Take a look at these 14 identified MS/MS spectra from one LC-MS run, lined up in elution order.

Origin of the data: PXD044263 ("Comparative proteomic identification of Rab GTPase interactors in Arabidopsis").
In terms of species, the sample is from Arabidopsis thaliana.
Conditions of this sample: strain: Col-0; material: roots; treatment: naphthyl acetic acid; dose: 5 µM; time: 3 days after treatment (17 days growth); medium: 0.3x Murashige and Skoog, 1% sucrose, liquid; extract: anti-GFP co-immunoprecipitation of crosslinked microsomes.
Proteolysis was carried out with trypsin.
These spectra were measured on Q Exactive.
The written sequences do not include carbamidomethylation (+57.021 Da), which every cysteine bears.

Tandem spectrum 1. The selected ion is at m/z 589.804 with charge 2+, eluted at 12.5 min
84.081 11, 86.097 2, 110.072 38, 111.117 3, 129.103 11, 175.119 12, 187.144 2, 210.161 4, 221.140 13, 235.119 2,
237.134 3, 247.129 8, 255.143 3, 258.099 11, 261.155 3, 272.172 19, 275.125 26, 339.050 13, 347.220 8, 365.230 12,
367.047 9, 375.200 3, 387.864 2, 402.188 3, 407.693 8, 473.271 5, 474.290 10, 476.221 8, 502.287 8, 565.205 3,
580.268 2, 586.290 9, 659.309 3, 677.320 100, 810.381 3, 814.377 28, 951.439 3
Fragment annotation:
mz,ion
175.119,y1
580.268,y6
677.320,y7
814.377,y8
407.693,y8++
951.439,y9
476.221,y9++
365.230,b3
502.287,b4
659.309,y7-H2O
210.161,b2-H2O
347.220,b3-H2O
474.290,a4
235.119,internal-HP
237.134,internal-VH
247.129,internal-HH-CO
275.125,internal-HH
84.081,imm. K-NH3
110.072,imm. H
Interpretation: KVHHPSSSGSR
Probability correct: 0.99
Runners-up: n/a

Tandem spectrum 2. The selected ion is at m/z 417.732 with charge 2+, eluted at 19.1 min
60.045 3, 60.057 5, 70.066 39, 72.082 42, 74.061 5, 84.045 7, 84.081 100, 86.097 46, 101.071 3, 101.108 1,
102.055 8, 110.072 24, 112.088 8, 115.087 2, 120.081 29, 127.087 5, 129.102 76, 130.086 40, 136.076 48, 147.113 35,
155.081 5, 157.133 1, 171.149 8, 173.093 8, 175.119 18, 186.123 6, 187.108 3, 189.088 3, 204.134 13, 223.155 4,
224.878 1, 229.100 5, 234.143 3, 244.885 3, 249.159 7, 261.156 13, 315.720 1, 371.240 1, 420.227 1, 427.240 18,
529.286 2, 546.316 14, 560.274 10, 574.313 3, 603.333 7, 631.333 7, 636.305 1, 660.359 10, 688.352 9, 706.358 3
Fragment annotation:
mz,ion
147.113,y1
204.134,y2
261.156,y3
427.240,b5
574.313,b6
631.333,b7
688.352,b8
129.102,y1-H2O
130.086,y1-NH3
186.123,y2-H2O
187.108,y2-NH3
546.316,a6
603.333,a7
660.359,a8
72.082,imm. V
84.081,imm. K-NH3
101.108,imm. K
112.088,imm. R-NH3
120.081,imm. F
Interpretation: RVGGGFGGK
Probability correct: 0.98
Runners-up: n/a

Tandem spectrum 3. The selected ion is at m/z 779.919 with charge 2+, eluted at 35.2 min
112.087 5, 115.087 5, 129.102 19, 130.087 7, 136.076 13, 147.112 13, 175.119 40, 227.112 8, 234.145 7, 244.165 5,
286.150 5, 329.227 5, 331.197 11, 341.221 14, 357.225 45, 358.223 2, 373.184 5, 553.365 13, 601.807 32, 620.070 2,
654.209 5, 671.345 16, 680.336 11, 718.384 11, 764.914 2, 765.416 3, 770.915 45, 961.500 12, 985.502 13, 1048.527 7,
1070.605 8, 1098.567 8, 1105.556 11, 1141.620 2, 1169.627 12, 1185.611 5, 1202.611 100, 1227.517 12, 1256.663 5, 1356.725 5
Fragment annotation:
mz,ion
175.119,y1
718.384,y7
961.500,y10
1048.527,y11
1105.556,y12
1202.611,y13
601.807,y13++
357.225,b3
985.502,b11
1169.627,b13
1256.663,b14
286.150,y2-NH3
373.184,y3-NH3
671.345,y14-NH3++
329.227,a3
770.915,prec-H2O++
112.087,imm. R-NH3
Interpretation: LSRPGSGSVSGLASQR
Probability correct: 0.99
Runners-up: n/a

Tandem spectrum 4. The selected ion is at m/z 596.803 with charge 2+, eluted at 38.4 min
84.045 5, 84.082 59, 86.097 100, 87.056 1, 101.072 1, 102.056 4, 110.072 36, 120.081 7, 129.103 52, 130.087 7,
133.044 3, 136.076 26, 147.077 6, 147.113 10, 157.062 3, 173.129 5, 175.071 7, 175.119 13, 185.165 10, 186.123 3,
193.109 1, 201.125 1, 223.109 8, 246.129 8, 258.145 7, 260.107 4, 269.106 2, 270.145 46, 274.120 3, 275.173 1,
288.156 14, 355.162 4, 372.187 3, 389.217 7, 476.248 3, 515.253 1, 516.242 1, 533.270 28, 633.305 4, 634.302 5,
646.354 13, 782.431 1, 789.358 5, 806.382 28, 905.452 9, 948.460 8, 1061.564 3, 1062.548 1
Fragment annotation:
mz,ion
147.113,y1
275.173,y2
389.217,y3
476.248,y4
533.270,y5
646.354,y6
806.382,y7
905.452,y8
175.071,b2
288.156,b3
129.103,y1-H2O
130.087,y1-NH3
258.145,y2-NH3
372.187,y3-NH3
516.242,y5-NH3
789.358,y7-NH3
157.062,b2-H2O
270.145,b3-H2O
147.077,a2
173.129,internal-SL-CO
201.125,internal-SL
246.129,internal-CI-CO
260.107,internal-VC
274.120,internal-CI
84.045,imm. Q-NH3
84.082,imm. K-NH3
86.097,imm. L/I
87.056,imm. N
101.072,imm. Q
133.044,imm. C(cam)
Interpretation: SSLVCIGSNQK
Probability correct: 0.99
Runners-up: n/a

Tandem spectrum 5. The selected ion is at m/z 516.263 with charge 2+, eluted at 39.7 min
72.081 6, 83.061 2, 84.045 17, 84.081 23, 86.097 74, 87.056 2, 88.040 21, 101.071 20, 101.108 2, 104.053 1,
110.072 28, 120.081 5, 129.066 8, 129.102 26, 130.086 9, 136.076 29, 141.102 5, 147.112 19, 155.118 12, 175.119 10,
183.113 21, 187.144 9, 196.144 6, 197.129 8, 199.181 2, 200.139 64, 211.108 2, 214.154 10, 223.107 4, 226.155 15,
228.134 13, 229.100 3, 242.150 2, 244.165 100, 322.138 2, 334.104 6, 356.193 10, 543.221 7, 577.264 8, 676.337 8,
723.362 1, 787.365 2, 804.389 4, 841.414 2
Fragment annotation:
mz,ion
147.112,y1
244.165,y2
577.264,y5
676.337,y6
804.389,y7
228.134,b2
356.193,b3
129.102,y1-H2O
130.086,y1-NH3
226.155,y2-H2O
787.365,y7-NH3
211.108,b2-NH3
87.056,a1
200.139,a2
214.154,internal-LQ-CO
242.150,internal-LQ
334.104,internal-SMD
72.081,imm. V
84.045,imm. Q-NH3
84.081,imm. K-NH3
86.097,imm. L/I
88.040,imm. D
101.071,imm. Q
101.108,imm. K
104.053,imm. M
Interpretation: NLQVSMDPK
Probability correct: 0.99
Runners-up: n/a

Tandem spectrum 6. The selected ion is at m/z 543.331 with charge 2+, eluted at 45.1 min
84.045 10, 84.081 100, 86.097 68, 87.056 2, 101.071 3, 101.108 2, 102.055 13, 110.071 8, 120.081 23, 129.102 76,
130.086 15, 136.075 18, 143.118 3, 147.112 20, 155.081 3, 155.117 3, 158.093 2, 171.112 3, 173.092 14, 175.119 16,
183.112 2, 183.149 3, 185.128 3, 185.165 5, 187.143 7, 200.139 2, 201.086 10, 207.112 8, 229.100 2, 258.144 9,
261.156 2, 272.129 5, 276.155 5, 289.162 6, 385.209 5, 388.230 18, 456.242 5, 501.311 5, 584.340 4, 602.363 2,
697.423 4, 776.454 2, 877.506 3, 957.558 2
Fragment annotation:
mz,ion
147.112,y1
276.155,y2
957.558,y9
200.139,b2
584.340,b6
697.423,b7
129.102,y1-H2O
130.086,y1-NH3
258.144,y2-H2O
183.112,b2-NH3
101.108,a1
385.209,internal-AEAL
84.045,imm. E-H2O
84.081,imm. K-NH3
86.097,imm. L/I
102.055,imm. E
Interpretation: KAEALAILEK
Probability correct: 0.99
Runners-up: n/a

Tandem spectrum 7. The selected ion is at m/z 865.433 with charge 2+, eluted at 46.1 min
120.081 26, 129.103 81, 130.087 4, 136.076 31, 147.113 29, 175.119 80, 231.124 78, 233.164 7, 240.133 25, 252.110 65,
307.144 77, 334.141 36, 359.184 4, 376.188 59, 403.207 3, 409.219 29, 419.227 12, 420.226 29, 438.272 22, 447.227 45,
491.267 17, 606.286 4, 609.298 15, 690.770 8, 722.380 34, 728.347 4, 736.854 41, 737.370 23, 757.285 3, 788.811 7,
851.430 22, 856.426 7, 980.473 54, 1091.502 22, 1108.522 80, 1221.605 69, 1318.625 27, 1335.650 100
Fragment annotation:
mz,ion
175.119,y1
409.219,y3
609.298,y5
722.380,y6
851.430,y7
980.473,y8
1108.522,y9
1221.605,y10
1335.650,y11
736.854,y12++
1091.502,y9-NH3
1318.625,y11-NH3
728.347,y12-NH3++
240.133,b2-H2O
856.426,prec-H2O++
252.110,internal-HN
136.076,imm. Y
Interpretation: EKHNLQEELAEAYR
Probability correct: 0.90
Runners-up: n/a

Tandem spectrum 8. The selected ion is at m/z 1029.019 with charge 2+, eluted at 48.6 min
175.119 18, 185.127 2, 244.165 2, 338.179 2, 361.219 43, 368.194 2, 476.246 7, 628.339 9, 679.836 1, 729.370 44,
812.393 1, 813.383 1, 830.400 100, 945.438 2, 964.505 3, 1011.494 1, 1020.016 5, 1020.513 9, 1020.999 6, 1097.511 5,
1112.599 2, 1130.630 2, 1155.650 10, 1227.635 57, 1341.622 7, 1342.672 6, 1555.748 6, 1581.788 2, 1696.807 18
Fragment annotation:
mz,ion
175.119,y1
361.219,y3
476.246,y4
830.400,y7
679.836,y12++
729.370,y13++
185.127,b2
1112.599,b11
1227.635,b12
1581.788,b15
1696.807,b16
812.393,y7-H2O
1555.748,y14-NH3
368.194,b4-H2O
1020.016,prec-H2O++
1020.513,prec-NH3++
Interpretation: LANSVDVGSLRDPQEDSVR
Probability correct: 0.90
Runners-up: n/a

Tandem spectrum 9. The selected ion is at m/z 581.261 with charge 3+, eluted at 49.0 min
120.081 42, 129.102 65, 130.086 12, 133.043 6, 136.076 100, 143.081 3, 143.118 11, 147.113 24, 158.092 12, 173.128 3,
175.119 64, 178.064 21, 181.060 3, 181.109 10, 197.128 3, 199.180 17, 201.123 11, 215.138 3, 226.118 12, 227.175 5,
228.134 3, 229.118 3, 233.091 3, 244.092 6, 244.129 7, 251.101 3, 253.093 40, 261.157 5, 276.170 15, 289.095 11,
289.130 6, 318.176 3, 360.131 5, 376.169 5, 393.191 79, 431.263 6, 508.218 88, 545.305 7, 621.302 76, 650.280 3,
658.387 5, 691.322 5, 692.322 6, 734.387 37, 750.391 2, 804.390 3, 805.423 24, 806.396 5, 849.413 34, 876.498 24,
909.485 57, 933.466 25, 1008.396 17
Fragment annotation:
mz,ion
175.119,y1
393.191,y3
508.218,y4
621.302,y5
734.387,y6
849.413,y7
650.280,b5
1008.396,b8
158.092,y1-NH3
289.130,y2-NH3
251.101,a2
199.180,internal-LL-CO
201.123,internal-DL-CO
227.175,internal-LL
229.118,internal-DL
244.092,internal-DQ
244.129,internal-DK
136.076,imm. Y
Interpretation: YDKDQNEDLLDSMR
Probability correct: 0.99
Runners-up: n/a

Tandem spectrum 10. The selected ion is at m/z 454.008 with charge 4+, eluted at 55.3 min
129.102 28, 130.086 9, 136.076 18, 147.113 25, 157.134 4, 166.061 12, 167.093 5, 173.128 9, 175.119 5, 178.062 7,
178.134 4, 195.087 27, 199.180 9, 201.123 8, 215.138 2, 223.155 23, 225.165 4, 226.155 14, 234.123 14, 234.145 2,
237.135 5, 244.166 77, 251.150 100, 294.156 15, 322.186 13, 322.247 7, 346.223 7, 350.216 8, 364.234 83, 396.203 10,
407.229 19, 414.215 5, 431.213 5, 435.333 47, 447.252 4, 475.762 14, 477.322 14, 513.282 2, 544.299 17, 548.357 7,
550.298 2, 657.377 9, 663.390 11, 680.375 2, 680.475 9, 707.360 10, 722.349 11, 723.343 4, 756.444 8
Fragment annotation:
mz,ion
147.113,y1
244.166,y2
407.229,y3
657.377,y5
756.444,y6
447.252,y7++
475.762,y8++
251.150,b2
364.234,b3
477.322,b4
548.357,b5
663.390,b6
129.102,y1-H2O
130.086,y1-NH3
226.155,y2-H2O
346.223,b3-H2O
223.155,a2
167.093,internal-GH-CO
173.128,internal-TV-CO
195.087,internal-GH
201.123,internal-TV
237.135,internal-HV
294.156,internal-VGH
350.216,internal-VHL
414.215,internal-HLY
431.213,internal-GHVH
513.282,internal-VHLY
136.076,imm. Y
Interpretation: LHLIADTVGHVHLYPK
Probability correct: 0.99
Runners-up: n/a

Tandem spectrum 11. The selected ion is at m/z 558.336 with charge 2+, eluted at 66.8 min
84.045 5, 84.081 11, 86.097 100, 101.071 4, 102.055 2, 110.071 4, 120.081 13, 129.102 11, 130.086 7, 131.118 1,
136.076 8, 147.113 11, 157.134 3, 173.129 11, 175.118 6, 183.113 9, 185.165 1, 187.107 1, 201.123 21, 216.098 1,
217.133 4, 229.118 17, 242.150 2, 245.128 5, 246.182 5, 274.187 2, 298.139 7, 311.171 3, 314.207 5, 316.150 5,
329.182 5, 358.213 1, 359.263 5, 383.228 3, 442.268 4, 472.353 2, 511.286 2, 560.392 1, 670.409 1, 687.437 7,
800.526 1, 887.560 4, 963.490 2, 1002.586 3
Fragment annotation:
mz,ion
147.113,y1
246.182,y2
359.263,y3
472.353,y4
687.437,y6
800.526,y7
887.560,y8
1002.586,y9
229.118,b2
316.150,b3
129.102,y1-H2O
130.086,y1-NH3
670.409,y6-NH3
298.139,b3-H2O
201.123,a2
216.098,internal-QS
242.150,internal-LQ
311.171,internal-SLQ-H2O
314.207,internal-SLL
329.182,internal-SLQ
442.268,internal-LQSL
84.045,imm. Q-NH3
84.081,imm. K-NH3
86.097,imm. L/I
101.071,imm. Q
Interpretation: LDSLQSLLVK
Probability correct: 0.99
Runners-up: n/a

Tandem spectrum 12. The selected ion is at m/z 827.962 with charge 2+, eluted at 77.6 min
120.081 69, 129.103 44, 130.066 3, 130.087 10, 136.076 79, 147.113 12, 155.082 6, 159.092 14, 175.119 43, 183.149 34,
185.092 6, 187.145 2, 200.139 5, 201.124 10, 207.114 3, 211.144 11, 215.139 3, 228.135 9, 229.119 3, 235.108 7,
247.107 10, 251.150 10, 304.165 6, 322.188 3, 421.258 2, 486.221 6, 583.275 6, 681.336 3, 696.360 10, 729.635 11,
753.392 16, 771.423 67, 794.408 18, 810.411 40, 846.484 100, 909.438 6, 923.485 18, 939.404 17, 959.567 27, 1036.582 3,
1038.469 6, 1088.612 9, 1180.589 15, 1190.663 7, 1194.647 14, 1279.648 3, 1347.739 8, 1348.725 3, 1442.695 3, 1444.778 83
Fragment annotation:
mz,ion
175.119,y1
846.484,y7
959.567,y8
1088.612,y9
1347.739,y12
1444.778,y13
771.423,y14++
211.144,b2
696.360,b7
183.149,a2
155.082,internal-PG
200.139,internal-LN-CO
201.124,internal-SL
207.114,internal-FS-CO
228.135,internal-LN
235.108,internal-FS
486.221,internal-PGTTE
583.275,internal-PPGTTE
120.081,imm. F
Interpretation: IPPGTTEIPFSLNLR
Probability correct: 0.99
Runners-up: n/a

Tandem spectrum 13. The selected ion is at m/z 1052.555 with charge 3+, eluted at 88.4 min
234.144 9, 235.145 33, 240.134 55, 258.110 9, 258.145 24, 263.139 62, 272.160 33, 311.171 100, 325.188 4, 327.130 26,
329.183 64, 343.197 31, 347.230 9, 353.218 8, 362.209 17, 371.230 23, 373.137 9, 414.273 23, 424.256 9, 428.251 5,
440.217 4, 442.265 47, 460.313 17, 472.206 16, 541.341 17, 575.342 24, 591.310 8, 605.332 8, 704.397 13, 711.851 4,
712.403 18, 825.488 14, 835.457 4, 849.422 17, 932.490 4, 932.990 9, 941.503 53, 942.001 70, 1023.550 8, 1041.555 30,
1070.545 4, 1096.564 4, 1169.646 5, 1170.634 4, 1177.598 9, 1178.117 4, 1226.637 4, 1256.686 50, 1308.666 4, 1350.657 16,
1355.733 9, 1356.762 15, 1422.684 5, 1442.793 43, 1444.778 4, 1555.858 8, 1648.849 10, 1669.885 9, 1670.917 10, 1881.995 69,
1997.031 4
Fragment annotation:
mz,ion
234.144,y2
347.230,y3
460.313,y4
575.342,y5
712.403,y6
825.488,y7
1041.555,y9
1169.646,y10
1256.686,y11
1355.733,y12
1442.793,y13
1555.858,y14
1669.885,y15
835.457,y15++
1881.995,y17
941.503,y17++
1997.031,y18
1226.637,y23++
258.145,b3
329.183,b4
442.265,b5
541.341,b6
704.397,b7
1023.550,y9-H2O
932.490,y17-H2O++
932.990,y17-NH3++
240.134,b3-H2O
311.171,b4-H2O
424.256,b5-H2O
414.273,a5
235.145,internal-VY-CO
258.110,internal-DAA
263.139,internal-VY
272.160,internal-SAI
327.130,internal-PDN
362.209,internal-VYV
371.230,internal-VSAI
373.137,internal-DAAD
440.217,internal-PDNL
942.001,y17++ 13C
Interpretation: AVSAIVYVVDAADPDNLSVSKSELHDLLSK
Probability correct: 0.99
Runners-up: n/a

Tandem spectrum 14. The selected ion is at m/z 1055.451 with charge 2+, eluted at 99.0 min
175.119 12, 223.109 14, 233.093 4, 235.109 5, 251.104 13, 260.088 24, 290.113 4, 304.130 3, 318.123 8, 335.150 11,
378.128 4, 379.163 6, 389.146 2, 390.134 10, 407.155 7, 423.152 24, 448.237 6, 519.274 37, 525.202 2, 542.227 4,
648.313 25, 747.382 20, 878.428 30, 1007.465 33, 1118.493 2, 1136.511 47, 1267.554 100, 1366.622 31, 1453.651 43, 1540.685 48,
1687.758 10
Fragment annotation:
mz,ion
175.119,y1
335.150,y2
448.237,y3
519.274,y4
648.313,y5
747.382,y6
878.428,y7
1007.465,y8
1136.511,y9
1267.554,y10
1366.622,y11
1453.651,y12
1540.685,y13
1687.758,y14
251.104,b2
423.152,b4
318.123,y2-NH3
1118.493,y9-H2O
233.093,b2-H2O
290.113,b3-H2O
223.109,a2
235.109,internal-FS
260.088,internal-SGD
390.134,internal-MEE
407.155,internal-SGDF
Interpretation: YSGDFSSVMEEMVEALCR
Probability correct: 0.99
Runners-up: n/a